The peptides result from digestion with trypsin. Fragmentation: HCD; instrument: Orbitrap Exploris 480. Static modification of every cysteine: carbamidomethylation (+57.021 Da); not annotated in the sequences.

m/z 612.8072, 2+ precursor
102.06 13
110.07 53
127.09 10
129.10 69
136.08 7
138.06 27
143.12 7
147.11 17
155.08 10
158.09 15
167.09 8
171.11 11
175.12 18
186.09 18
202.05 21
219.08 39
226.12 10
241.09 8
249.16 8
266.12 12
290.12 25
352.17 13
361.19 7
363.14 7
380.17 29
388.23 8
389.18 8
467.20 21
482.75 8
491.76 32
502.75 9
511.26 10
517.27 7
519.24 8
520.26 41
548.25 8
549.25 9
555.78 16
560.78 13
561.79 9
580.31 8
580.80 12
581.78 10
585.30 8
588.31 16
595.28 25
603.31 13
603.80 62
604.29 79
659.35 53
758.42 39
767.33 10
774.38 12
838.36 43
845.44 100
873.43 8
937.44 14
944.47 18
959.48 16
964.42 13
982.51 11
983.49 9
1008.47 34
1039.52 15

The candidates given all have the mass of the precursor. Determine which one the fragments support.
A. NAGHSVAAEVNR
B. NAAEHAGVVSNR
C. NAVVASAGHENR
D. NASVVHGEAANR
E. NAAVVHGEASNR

It's A: NAGHSVAAEVNR.

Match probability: 0.99
Fragment assignments:
ion	m/z
imm E	102.06
imm H	110.07
internal VA-CO	143.12
a2	158.09
internal VA	171.11
y1	175.12
b2	186.09
internal AGH	266.12
a4	352.17
b4-NH3	363.14
b4	380.17
y3	388.23
b5	467.20
y9-H2O(2+)	482.75
y9(2+)	491.76
y10-H2O(2+)	511.26
y4	517.27
y10(2+)	520.26
b6-H2O	548.25
b6-NH3	549.25
y11(2+)	555.78
y5	588.31
parent-H2O(2+)	603.80
parent-NH3(2+)	604.29
y6	659.35
y7	758.42
y8	845.44
y9	982.51
y10	1039.52
Probably co-isolated: AM(ox)AVASEQEM(ox)K [z=2] - y1 147.11, b2 219.08, b3 290.12, b4 389.18, y6 767.33, y7 838.36, y9 1008.47